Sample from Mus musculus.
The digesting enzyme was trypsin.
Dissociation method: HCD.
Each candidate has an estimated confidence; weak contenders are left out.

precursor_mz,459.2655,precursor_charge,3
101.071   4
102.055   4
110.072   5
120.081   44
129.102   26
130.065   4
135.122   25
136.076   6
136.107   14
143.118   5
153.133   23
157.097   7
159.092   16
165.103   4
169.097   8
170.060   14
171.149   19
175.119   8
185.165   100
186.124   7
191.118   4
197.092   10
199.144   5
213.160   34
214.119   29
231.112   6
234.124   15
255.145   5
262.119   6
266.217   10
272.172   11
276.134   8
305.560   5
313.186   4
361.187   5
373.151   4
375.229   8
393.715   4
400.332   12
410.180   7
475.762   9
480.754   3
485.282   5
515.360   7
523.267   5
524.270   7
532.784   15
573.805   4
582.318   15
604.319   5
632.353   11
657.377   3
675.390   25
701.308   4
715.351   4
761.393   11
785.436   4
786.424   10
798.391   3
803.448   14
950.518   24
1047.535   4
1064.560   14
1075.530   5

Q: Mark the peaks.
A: 153.133 -> y1+, 266.217 -> y2+, 400.332 -> y3+, 515.360 -> y4+, 675.390 -> y5+, 803.448 -> y6+, 950.518 -> y7+, 475.762 -> y7++, 1064.560 -> y8+, 532.784 -> y8++, 582.318 -> y9++, 213.160 -> b2+, 135.122 -> y1-H2O+, 136.107 -> y1-NH3+, 657.377 -> y5-H2O+, 785.436 -> y6-H2O+, 786.424 -> y6-NH3+, 393.715 -> y6-NH3++, 1047.535 -> y8-NH3+, 524.270 -> y8-NH3++, 573.805 -> y9-NH3++, 185.165 -> a2+, 171.149 -> internal VV-CO, 186.124 -> internal VN-CO, 199.144 -> internal VV, 214.119 -> internal VN, 234.124 -> internal NF-CO, 262.119 -> internal NF, 276.134 -> internal FQ, 313.186 -> internal VVN, 361.187 -> internal VNF, 410.180 -> internal C[+57.0215]DK[+6.0201], 523.267 -> internal C[+57.0215]DK[+6.0201]L, 101.071 -> imm. Q, 120.081 -> imm. F

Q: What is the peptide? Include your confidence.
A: LVVNFQC[+57.0215]DK[+6.0201]LK[+6.0201] - 0.99

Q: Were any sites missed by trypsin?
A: None were missed.